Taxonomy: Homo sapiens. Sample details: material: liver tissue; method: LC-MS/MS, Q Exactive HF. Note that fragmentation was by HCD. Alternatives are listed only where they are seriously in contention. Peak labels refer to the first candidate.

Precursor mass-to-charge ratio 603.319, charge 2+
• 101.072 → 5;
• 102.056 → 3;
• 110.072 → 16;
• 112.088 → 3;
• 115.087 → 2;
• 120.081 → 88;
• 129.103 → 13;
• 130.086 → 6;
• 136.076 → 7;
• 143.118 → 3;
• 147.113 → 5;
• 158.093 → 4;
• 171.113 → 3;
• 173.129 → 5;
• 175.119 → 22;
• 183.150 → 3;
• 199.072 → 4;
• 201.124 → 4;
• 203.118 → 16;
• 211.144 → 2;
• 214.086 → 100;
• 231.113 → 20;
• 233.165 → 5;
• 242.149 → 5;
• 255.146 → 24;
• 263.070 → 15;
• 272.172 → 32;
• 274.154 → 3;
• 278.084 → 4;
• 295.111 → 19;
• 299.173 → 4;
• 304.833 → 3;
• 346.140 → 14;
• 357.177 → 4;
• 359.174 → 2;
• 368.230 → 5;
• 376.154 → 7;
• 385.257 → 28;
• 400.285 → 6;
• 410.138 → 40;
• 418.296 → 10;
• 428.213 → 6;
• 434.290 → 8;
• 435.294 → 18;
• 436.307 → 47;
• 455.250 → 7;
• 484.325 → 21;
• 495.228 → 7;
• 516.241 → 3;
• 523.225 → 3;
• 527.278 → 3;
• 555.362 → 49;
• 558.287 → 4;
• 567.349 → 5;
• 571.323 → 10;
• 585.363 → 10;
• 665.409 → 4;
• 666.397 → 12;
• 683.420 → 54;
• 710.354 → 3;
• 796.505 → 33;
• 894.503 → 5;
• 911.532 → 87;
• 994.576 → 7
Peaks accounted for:
Q immonium: 101.072
R-NH3 immonium: 112.088
F immonium: 120.081
AV-CO internal: 143.118
y1-NH3: 158.093
AV internal: 171.113
y1: 175.119
LP-CO internal: 183.150
LP internal: 211.144
b2-CH4SO: 231.113
LQ internal: 242.149
y2-NH3: 255.146
M(ox)D internal: 263.070
y2: 272.172
b2: 295.111
QAV internal: 299.173
b3-CH4SO: 346.140
DLQ internal: 357.177
y3-NH3: 368.230
M(ox)DL internal: 376.154
y3: 385.257
b3: 410.138
DLQA internal: 428.213
y4: 484.325
a4: 495.228
b4: 523.225
y5: 555.362
p-CH4SO²⁺: 571.323
y6-NH3: 666.397
y6: 683.420
y7: 796.505
y8-NH3: 894.503
y8: 911.532
y9-CH4SO: 994.576
Interpretation: FM(ox)DLQAVLPR - confident
PTMs: oxidation on M2
Molecular formula: C54H88N14O15S
Bonds covered: 8 of 9
Source protein: Sigma intracellular receptor 2 (TMEM97, Q5BJF2)
Measured neutral mass: 1204.623 Da